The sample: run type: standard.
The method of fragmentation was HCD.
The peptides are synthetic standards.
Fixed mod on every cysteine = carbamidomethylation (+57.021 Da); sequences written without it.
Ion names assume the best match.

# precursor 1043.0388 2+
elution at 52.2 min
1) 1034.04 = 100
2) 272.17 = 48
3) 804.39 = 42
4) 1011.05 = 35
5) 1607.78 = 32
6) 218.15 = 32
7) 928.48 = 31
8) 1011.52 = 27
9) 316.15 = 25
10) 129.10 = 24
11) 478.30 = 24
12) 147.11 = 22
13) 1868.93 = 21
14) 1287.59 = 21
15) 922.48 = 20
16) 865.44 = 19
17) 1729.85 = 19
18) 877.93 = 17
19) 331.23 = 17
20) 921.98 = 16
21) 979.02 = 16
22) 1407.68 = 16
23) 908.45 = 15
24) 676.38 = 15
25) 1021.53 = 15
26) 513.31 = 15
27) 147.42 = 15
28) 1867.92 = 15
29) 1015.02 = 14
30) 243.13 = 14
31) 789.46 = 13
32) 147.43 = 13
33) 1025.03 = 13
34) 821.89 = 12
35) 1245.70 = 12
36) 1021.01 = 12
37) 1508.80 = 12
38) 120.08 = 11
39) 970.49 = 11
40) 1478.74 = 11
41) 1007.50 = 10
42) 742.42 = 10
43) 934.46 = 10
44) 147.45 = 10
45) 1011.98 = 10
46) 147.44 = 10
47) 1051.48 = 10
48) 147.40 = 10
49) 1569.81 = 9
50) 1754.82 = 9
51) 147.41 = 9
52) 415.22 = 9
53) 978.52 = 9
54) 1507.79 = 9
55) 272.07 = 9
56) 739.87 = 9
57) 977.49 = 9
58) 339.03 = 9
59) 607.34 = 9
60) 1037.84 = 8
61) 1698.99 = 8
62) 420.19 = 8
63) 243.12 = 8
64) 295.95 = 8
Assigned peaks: 147.11 [y1]; 218.15 [y2]; 331.23 [y3]; 478.30 [y4]; 607.34 [y5]; 1569.81 [y14]; 1729.85 [y15]; 865.44 [y15²⁺]; 921.98 [y16²⁺]; 978.52 [y17²⁺]; 243.13 [b2]; 1051.48 [b9]; 1407.68 [b12]; 1478.74 [b13]; 739.87 [b13²⁺]; 1607.78 [b14]; 804.39 [b14²⁺]; 1754.82 [b15]; 877.93 [b15²⁺]; 1867.92 [b16]; 934.46 [b16²⁺]; 129.10 [y1-H2O]; 1034.04 [prec-H2O²⁺]; 120.08 [immonium F]; 922.48 [y16²⁺ isotope]; 979.02 [y17²⁺ isotope]; 1868.93 [b16 isotope]
Candidates, best first:
1) ELICESYGVRSIAEFLAK (almost certain)
Formula: C93H149N23O29S; Theoretical neutral mass: 2084.0612 Da; Mass error: +0.9 ppm; Backbone bonds with an ion: 11 of 17